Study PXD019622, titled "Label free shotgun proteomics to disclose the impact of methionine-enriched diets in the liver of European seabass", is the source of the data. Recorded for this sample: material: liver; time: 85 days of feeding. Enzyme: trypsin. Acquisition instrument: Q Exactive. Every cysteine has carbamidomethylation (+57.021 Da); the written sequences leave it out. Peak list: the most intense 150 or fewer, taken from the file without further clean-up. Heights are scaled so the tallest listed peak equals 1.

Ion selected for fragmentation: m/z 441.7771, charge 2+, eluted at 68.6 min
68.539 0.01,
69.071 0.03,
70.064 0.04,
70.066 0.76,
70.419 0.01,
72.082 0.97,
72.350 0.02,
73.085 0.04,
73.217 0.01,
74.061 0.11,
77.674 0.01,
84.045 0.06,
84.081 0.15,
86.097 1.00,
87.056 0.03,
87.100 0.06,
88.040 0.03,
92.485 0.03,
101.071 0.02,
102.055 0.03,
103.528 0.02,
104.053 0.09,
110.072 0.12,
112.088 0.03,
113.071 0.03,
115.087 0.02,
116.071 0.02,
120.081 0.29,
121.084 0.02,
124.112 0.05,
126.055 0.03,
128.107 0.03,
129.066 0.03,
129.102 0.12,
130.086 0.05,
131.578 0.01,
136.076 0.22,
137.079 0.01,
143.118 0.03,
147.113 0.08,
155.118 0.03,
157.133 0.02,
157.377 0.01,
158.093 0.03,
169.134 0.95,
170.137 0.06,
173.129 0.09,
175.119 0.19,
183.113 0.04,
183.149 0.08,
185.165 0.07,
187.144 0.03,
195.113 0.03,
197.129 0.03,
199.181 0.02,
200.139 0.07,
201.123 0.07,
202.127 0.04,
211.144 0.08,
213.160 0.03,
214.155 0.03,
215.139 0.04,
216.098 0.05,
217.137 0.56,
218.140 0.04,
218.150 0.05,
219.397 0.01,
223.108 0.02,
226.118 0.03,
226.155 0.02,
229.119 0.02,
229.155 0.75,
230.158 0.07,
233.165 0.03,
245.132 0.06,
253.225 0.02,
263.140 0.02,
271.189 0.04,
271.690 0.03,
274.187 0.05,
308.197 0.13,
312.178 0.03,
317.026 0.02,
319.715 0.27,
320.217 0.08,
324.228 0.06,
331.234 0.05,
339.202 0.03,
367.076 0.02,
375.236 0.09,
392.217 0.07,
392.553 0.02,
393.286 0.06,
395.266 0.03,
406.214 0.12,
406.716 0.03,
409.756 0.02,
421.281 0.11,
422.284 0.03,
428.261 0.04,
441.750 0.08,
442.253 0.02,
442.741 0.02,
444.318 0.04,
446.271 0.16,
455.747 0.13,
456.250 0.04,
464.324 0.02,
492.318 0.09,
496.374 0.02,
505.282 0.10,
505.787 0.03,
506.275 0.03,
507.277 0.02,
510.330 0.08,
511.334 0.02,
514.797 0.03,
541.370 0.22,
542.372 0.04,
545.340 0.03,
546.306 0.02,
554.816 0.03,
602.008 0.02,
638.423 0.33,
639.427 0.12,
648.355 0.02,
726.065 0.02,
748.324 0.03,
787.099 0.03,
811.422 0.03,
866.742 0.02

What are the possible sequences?
LMPPLIAK
Match probability: 99%
Alternative assignments: nothing close

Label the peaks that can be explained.
  147.113 y1
  218.150 y2
  331.234 y3
  444.318 y4
  541.370 y5
  271.189 y5^2+
  638.423 y6
  319.715 y6^2+
  245.132 b2
  129.102 y1-H2O
  130.086 y1-NH3
  200.139 y2-H2O
  201.123 y2-NH3
  217.137 a2
  308.197 int(PPL)
  324.228 int(PLI)
  395.266 int(PLIA)
  421.281 int(PPLI)
  492.318 int(PPLIA)
  70.066 imm P
  84.081 imm K-NH3
  86.097 imm L/I
  104.053 imm M
  87.100 imm L/I isotope
  218.140 a2 isotope
  320.217 y6^2+ isotope
  422.284 int(PPLI) isotope
  542.372 y5 isotope
  639.427 y6 isotope

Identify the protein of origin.
Importin N-terminal domain-containing protein (A0A8P4KL75), residues 564 to 571 (not unique: other genes encoding it, 5).

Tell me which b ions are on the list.
b2.

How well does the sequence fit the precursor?
We calculate m/z 441.7777, so the error is -1.4 ppm.